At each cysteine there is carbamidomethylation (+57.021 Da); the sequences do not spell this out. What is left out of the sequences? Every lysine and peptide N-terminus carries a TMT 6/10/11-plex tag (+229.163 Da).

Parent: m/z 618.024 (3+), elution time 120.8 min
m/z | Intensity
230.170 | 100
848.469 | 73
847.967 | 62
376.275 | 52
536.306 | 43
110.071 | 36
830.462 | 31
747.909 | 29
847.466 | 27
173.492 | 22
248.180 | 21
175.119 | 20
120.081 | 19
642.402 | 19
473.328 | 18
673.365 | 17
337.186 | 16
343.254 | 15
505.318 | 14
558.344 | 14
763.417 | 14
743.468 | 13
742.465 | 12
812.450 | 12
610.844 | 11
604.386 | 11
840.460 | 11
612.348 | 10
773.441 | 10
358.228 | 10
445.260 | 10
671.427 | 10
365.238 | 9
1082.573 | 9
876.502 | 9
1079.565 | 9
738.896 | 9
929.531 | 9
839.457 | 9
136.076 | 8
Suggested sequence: QSILAIQNEVEK with a sodium ion in place of a proton (+21.982 Da); the site is not settled
Confidence: probable
Also possible: nothing close
From protein: Actinin alpha 2 (ACTN2, A0A8D1QD64)
Position in protein: 573-584
Assignments: tag ion at 230.170, b1 at 358.228, y1 at 376.275, b2 at 445.260, y2 at 505.318, b3 at 558.344, y3 at 604.386, parent-NH3^3 at 612.348, b4 at 671.427, b5 at 742.465

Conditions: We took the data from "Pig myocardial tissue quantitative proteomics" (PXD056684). organism=Sus scrofa domesticus. Sample conditions: strain: Large White; material: myocardial tissue. Enzyme used for proteolysis: trypsin. Spectra from Orbitrap Fusion, fragmentation method HCD.